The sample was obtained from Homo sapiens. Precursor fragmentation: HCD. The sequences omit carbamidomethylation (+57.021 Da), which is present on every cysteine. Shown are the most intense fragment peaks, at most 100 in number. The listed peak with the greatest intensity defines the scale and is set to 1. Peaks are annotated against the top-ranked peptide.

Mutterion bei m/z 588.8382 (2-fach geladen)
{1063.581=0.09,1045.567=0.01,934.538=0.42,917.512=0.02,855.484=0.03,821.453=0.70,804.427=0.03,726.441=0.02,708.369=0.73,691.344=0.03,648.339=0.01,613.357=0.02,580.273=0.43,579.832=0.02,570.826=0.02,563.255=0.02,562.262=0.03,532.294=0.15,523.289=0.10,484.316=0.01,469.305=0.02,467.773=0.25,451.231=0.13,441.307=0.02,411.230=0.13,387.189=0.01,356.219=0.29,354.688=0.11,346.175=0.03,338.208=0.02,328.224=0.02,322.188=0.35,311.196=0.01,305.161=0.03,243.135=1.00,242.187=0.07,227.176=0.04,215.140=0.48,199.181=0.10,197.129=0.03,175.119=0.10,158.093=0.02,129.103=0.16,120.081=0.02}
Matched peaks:
y1 +R: 175.119
y2 +F: 322.188
y3 +E: 451.231
y4 +E: 580.273
y5 +K: 708.369
y5++: 354.688
y6 +L: 821.453
y6++: 411.230
y7 +I: 934.538
y7++: 467.773
y8 +E: 1063.581
y8++: 532.294
b2 +LE: 243.135
b3 +I: 356.219
b4 +L: 469.305
b6 +KE: 726.441
b7 +E: 855.484
y1-NH3: 158.093
y2-NH3: 305.161
y4-H2O: 562.262
y5-NH3: 691.344
y5-NH3++: 346.175
y6-NH3: 804.427
y7-NH3: 917.512
y8-H2O: 1045.567
y8-H2O++: 523.289
b3-H2O: 338.208
a2: 215.140
a3: 328.224
a4: 441.307
prec-H2O++: 579.832
internal IL-CO: 199.181
internal IL: 227.176
internal LK: 242.187
internal KEE: 387.189
internal EILK: 484.316
Imm-F: 120.081
Potential peptides:
- LEILKEEFR: 0.99
Elemental formula: C54H89N13O16 | Theoretical neutral mass: 1175.6550 Da | Error: +5.8 ppm | Protein match: 2-Hydroxyacid oxidase 1 (HAO1, Q9UJM8) | Protein's organism: Homo sapiens | Residues whose order the peaks leave open: none